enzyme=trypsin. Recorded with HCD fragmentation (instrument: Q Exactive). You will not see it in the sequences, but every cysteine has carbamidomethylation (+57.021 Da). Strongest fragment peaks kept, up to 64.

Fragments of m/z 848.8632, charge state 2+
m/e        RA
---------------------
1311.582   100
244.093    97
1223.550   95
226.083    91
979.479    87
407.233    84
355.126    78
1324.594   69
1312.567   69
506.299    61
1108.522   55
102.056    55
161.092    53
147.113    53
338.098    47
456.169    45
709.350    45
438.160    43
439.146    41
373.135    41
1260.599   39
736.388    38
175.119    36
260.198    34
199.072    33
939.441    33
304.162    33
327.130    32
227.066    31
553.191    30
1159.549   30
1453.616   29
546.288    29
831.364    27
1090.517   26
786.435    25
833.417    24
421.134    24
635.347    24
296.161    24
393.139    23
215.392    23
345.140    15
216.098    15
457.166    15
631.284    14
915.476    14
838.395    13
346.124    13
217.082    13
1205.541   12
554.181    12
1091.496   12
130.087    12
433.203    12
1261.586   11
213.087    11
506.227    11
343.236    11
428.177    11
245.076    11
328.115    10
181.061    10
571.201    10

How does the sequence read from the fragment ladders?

For precursor m/z 848.8632 and charge 2+: neutral mass 1695.712 Da.

y series, read from the C-terminus, starting from water plus a proton (19.018):
y1 147.113: +128.095 = K
y2 260.198: +113.085 = L/I
y3 407.233: +147.035 = M(+15.99)
y4 506.299: +99.066 = V
y5 635.347: +129.048 = E
y6 736.388: +101.041 = T
y8 979.479: +243.091 = a gap consistent with D + Q, or E + N, or G + W
y9 1108.522: +129.043 = E
y10 1223.550: +115.028 = D
y11 1324.594: +101.044 = T
End of the y ladder to MH+: 372.13 = residues left unassigned

b ions: N-terminus first, starting mass one proton (1.007):
b2 244.093: +243.086 = a gap consistent with D + Q, or E + N, or G + W
b3 373.135: +129.042 = E

Partial sequence: [243.086]ETDE[243.091]TEVM[Oxidation]LK. L stands for leucine or isoleucine, which have the same mass.

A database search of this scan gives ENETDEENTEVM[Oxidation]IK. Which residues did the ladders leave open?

EN accounts for the 243.086 gap (calc. 243.086).
EN accounts for the 243.091 gap (calc. 243.086).
Whole peptide: calculated 1695.715 Da, measured 1695.712.

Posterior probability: 99%
Explained peaks: 147.113 is y1 | 260.198 is y2 | 407.233 is y3 | 506.299 is y4 | 635.347 is y5 | 736.388 is y6 | 979.479 is y8 | 1108.522 is y9 | 1223.550 is y10 | 1324.594 is y11 | 244.093 is b2 | 373.135 is b3 | 130.087 is y1-NH3 | 343.236 is y3-CH4SO | 786.435 is y7-CH4SO | 833.417 is y7-NH3 | 915.476 is y8-CH4SO | 1090.517 is y9-H2O | 1091.496 is y9-NH3 | 1159.549 is y10-CH4SO | 1205.541 is y10-H2O | 1260.599 is y11-CH4SO | 226.083 is b2-H2O | 227.066 is b2-NH3 | 355.126 is b3-H2O | 456.169 is b4-H2O | 571.201 is b5-H2O | 102.056 is a1 | 216.098 is a2 | 345.140 is a3 | 199.072 is TD-H2O internal | 217.082 is TD internal | 245.076 is DE internal | 328.115 is ETD-H2O internal | 346.124 is ETD internal